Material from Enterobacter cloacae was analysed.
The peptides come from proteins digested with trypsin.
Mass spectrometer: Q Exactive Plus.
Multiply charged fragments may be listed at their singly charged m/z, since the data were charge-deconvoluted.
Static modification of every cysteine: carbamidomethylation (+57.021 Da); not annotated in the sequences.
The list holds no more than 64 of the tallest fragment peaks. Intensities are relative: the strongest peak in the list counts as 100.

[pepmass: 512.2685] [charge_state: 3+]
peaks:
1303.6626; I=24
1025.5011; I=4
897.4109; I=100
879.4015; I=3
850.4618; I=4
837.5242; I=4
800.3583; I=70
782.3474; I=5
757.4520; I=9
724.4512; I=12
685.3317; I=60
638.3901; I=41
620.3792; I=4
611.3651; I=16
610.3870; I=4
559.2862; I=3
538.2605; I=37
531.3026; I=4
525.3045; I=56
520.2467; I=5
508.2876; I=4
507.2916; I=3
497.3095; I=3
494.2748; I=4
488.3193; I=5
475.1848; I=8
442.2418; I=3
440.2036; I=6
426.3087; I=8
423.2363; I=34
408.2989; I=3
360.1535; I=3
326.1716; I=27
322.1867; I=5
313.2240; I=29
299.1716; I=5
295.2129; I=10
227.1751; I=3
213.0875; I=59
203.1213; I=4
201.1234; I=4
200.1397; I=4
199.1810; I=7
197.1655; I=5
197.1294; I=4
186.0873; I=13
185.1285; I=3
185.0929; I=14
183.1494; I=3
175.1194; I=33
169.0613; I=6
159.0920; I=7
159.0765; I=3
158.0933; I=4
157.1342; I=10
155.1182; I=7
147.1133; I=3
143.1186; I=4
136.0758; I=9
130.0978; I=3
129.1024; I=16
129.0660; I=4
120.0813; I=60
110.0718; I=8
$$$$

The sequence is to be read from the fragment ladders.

Since the precursor at m/z 512.2685 has charge 3+, its neutral mass is 1533.784 Da.

y ladder, read from the C-terminal end, beginning with water plus a proton (19.018):
y1 175.1194: +156.1016 = R
y2 322.1867: +147.0673 = F
y3 423.2363: +101.0496 = T
y4 538.2605: +115.0242 = D
y5 685.3317: +147.0712 = F
y6 800.3583: +115.0266 = D
y7 897.4109: +97.0526 = P
Going from the last y ion to the whole peptide (MH+): 637.38 = a stretch that the mass alone does not identify

In the b series, reading runs from the N-terminus and begins at a proton (1.007):
b2 200.1397: +199.1324 = a gap (could be A + K, in either order)
b3 313.2240: +113.0843 = L/I
b5 525.3045: +212.0805 = a gap (could be D + P, in either order)
b6 638.3901: +113.0856 = L/I
b8 850.4618: +212.0717 = a gap (could be D + P, in either order)

Result: [199.1324]L[212.0805]LPDFDTFR, incomplete where a mass is shown. Leu and Ile weigh the same, so both are written L.

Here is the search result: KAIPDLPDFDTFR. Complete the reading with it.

KA weighs 199.132, for the gap of 199.1324.
PD weighs 212.080, for the gap of 212.0805.
Its calculated mass is 1533.783 Da, and the precursor gives 1533.784.

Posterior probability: 0.99
Fragment ions:
- imm F, 120.0813
- int. AI-CO, 157.1342
- y1-NH3, 158.0933
- y1, 175.1194
- int. PD-CO, 185.0929
- int. AI, 185.1285
- b4-NH3++, 197.1294
- b2, 200.1397
- int. PD, 213.0875
- b3-H2O, 295.2129
- b3, 313.2240
- y2, 322.1867
- int. IPD, 326.1716
- int. PDF, 360.1535
- y3, 423.2363
- y7-H2O++, 440.2036
- int. PDFD, 475.1848
- a5, 497.3095
- b5-H2O, 507.2916
- y4-H2O, 520.2467
- b5, 525.3045
- y4, 538.2605
- b6-H2O, 620.3792
- b6, 638.3901
- y5, 685.3317
- y6-H2O, 782.3474
- y6, 800.3583
- b8, 850.4618
- y7-H2O, 879.4015
- y7, 897.4109